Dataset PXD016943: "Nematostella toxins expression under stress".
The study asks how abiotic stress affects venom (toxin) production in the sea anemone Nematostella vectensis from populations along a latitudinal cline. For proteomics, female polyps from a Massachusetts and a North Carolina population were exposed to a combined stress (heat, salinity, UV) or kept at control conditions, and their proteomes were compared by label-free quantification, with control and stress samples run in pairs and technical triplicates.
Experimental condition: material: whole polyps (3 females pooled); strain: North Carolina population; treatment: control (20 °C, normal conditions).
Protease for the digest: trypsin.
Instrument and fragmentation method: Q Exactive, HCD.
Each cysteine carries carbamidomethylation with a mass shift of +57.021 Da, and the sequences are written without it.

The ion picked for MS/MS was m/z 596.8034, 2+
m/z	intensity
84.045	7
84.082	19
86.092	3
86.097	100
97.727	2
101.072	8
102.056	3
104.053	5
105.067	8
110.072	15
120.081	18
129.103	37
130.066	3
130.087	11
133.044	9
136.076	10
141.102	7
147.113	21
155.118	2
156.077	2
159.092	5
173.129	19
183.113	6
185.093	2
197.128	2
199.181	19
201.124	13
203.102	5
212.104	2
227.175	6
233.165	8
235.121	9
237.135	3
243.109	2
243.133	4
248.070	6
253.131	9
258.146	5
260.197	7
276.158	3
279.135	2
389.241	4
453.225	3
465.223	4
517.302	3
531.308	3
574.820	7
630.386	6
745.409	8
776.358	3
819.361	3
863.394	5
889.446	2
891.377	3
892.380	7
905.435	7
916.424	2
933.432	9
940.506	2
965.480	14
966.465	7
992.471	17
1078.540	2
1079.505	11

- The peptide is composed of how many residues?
  It contains 10 residues.

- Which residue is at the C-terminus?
  K, that is, lysine.

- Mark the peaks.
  [(86.097, "immonium L/I"), (129.103, "y1-H2O+"), (147.113, "y1+"), (84.082, "immonium K-NH3"), (173.129, "a2+"), (992.471, "y8+"), (201.124, "b2+"), (130.087, "y1-NH3+"), (1079.505, "y9+"), (133.044, "immonium C(cam)"), (101.072, "immonium Q"), (745.409, "y6+"), (905.435, "y7+"), (84.045, "immonium E-H2O"), (183.113, "b2-H2O+"), (630.386, "y5+"), (248.070, "SC internal"), (258.146, "y2-H2O+"), (389.241, "y3+"), (243.133, "IE internal"), (276.158, "y2+"), (102.056, "immonium E"), (453.225, "y7++"), (517.302, "y4+")]

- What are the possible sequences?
  LSSCDIQIEK
How sure: confident

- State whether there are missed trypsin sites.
  Zero.

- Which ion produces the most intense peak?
  The ion immonium L/I accounts for m/z 86.097: the immonium ion of leucine or isoleucine.